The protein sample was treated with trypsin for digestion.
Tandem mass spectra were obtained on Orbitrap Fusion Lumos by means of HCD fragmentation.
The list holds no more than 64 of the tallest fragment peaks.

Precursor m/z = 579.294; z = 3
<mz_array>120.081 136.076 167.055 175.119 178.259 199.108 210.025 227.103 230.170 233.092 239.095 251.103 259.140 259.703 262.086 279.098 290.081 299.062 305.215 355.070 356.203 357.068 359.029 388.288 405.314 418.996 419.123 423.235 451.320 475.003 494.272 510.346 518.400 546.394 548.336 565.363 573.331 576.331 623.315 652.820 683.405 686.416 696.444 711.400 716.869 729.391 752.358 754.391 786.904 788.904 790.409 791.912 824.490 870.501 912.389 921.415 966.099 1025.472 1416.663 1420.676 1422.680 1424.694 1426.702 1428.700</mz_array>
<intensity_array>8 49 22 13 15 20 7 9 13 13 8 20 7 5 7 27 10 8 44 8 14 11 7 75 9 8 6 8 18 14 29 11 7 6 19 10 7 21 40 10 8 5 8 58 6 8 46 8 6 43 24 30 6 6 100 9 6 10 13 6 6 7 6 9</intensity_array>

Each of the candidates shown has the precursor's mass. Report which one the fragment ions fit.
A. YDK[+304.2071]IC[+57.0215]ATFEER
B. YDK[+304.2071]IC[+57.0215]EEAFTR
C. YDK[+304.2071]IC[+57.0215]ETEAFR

Answer: B (YDK[+304.2071]IC[+57.0215]EEAFTR).

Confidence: 99%
Annotation:
120.081,F immonium
136.076,Y immonium
175.119,y1
251.103,a2
259.140,y2-17
262.086,int(C[+57.0215]E-28)
279.098,b2
290.081,int(C[+57.0215]E)
305.215,intact tag
356.203,b3(2+)
419.123,int(C[+57.0215]EE)
423.235,y3
494.272,y4
518.400,int(K[+304.2071]I-28)
546.394,int(K[+304.2071]I)
548.336,int(DK[+304.2071])
623.315,y5
683.405,a3
711.400,b3
729.391,y9(2+)
752.358,y6
786.904,y10(2+)
824.490,b4
912.389,y7
1025.472,y8